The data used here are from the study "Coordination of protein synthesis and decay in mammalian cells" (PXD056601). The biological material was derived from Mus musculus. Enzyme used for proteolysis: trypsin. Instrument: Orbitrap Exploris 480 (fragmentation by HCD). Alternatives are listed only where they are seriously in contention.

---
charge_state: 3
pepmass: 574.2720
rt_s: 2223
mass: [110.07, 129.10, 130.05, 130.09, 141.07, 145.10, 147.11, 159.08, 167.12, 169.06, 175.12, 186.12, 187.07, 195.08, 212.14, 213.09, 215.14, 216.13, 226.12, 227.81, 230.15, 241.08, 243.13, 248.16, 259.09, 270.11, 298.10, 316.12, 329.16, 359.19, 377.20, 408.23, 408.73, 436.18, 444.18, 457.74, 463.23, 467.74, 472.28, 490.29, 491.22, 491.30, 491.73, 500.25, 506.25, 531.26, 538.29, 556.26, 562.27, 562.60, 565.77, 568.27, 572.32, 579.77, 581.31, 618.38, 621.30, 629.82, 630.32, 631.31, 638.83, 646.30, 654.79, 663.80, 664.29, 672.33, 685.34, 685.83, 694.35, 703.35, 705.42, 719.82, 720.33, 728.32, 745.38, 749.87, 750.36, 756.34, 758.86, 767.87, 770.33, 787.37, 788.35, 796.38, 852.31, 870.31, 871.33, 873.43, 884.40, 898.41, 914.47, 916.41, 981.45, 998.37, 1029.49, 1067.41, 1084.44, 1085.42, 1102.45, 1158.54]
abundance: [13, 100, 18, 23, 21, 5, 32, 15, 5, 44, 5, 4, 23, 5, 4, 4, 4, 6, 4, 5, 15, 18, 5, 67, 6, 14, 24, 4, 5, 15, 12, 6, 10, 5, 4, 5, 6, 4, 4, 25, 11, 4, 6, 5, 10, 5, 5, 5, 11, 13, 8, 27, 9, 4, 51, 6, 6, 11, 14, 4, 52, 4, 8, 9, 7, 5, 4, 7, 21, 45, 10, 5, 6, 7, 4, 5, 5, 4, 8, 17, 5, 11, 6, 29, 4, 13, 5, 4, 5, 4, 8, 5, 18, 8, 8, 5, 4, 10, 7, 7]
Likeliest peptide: EGEEDGRDQSKLETK
Match probability: 0.99
Elemental formula: C68H113N21O31
Mass error: +1.8 ppm
Cleavages seen: 11 of 14
Source protein: Metastasis-associated protein MTA1 (Mta1, Q8K4B0)
Residues: 183-197
Observed mass: 1719.794 Da
Annotated peaks: 129.10 y1-H2O, 130.09 y1-NH3, 147.11 y1, 159.08 a2, 169.06 b2-H2O, 187.07 b2, 215.14 internal LE-CO, 216.13 internal SK, 230.15 y2-H2O, 241.08 internal EE-H2O, 243.13 internal LE, 248.16 y2, 259.09 internal EE, 298.10 b3-H2O, 316.12 b3, 329.16 internal DGR, 359.19 y3-H2O, 377.20 y3, 408.23 y7-H2O(2+), 408.73 y7-NH3(2+), 444.18 internal DGRD, 472.28 y4-H2O, 490.29 y4, 531.26 y14(3+), 568.27 precursor-H2O(3+), 581.31 y10(2+), 618.38 y5, 629.82 y11-H2O(2+), 630.32 y11-NH3(2+), 638.83 y11(2+), 663.80 b12-H2O(2+), 664.29 b12-NH3(2+), 694.35 y12-H2O(2+), 703.35 y12(2+), 705.42 y6, 728.32 b13-H2O(2+), 758.86 y13-H2O(2+), 767.87 y13(2+), 787.37 y14-H2O(2+), 796.38 y14(2+), 998.37 b9-H2O, 1085.42 b10-H2O